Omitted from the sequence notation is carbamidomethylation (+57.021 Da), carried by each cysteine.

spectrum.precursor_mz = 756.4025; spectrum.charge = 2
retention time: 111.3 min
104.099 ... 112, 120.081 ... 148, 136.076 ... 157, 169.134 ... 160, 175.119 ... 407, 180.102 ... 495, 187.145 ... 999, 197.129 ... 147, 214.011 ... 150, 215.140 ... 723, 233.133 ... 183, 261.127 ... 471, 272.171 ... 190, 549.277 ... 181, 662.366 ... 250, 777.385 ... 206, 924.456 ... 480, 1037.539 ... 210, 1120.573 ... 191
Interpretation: TLIM[+15.9949]IFDIYNPR - 99%
Calculated monoisotopic mass: 1510.7854 Da
Precursor mass error: +3.3 ppm
Intensity explained: 84%
Cleavages seen: 8 of 11
Measured neutral mass: 1510.790 Da
Fragment assignments: 120.081 is imm. F, 136.076 is imm. Y, 175.119 is y1, 187.145 is a2, 197.129 is b2-18, 215.140 is b2, 233.133 is int. IM[+15.9949]-28, 261.127 is int. IM[+15.9949], 272.171 is y2, 549.277 is y4, 662.366 is y5, 777.385 is y6, 924.456 is y7, 1037.539 is y8, 1120.573 is y9-64

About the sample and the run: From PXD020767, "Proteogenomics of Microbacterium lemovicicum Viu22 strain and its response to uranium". The sample is from Microbacterium sp. LEw-1055. The sample: strain: Viu22. Enzymatic digestion was performed using trypsin. Spectrometer: Q Exactive HF.